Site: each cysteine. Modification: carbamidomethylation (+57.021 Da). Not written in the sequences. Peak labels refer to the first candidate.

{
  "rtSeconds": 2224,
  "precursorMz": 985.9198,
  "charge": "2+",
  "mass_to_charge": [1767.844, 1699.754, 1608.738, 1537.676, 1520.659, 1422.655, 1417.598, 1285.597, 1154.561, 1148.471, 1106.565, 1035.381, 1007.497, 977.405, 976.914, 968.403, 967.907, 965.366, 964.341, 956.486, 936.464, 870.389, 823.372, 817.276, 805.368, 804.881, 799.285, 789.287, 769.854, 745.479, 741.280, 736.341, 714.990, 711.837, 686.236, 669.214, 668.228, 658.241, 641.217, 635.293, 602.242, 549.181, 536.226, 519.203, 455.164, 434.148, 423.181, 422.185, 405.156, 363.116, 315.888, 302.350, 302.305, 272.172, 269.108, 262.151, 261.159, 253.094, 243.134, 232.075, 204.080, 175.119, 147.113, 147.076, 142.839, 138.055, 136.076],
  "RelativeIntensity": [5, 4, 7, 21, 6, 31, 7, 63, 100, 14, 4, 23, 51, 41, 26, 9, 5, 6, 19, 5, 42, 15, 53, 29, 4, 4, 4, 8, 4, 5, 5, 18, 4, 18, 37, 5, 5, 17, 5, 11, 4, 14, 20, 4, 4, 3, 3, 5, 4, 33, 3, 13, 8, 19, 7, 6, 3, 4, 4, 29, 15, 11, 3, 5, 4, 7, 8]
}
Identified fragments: y1 175.119, a2 204.080, b2 232.075, internal DH 253.094, y2 262.151, internal HM 269.108, b3 363.116, y3-NH3 405.156, y3 422.185, b4 434.148, y4-NH3 519.203, y4 536.226, b5 549.181, y5 635.293, a6 658.241, b6-H2O 668.228, b6 686.236, y12++ 711.837, y6 736.341, a7 789.287, y14++ 804.881, y7-H2O 805.368, b7 817.276, y7 823.372, y15++ 870.389, y8 936.464, b8 964.341, precursor-H2O++ 976.914, precursor-NH3++ 977.405, y9 1007.497, b9 1035.381, b10 1148.471, y10 1154.561, y11 1285.597, b13-H2O 1417.598, y12 1422.655, y13-NH3 1520.659, y13 1537.676, y14 1608.738
Rank 1: CAMADHMFALSTVNCSR (confidence 99%)
Elemental formula: C79H127N25O26S4; Calculated mass: 1969.8267 Da; Mass error: -0.8 ppm; Backbone bonds with an ion: 15 of 16; Source protein: ATP-dependent carboxylate-amine ligase/ ATP-grasp domain protein (QR46_2920, A0A132NSM3); Taxon: Giardia duodenalis; Order taken from the database: C1-A2

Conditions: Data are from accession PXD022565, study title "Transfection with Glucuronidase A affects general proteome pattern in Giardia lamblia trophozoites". The sample was sourced from Giardia duodenalis assemblage B. Experimental condition: strain: WBC6; material: trophozoites; genotype: wild type (untransfected); medium: modified TYI-S-33. Protein digestion was performed with trypsin. MS2 spectra: HCD, acquired on Q Exactive HF.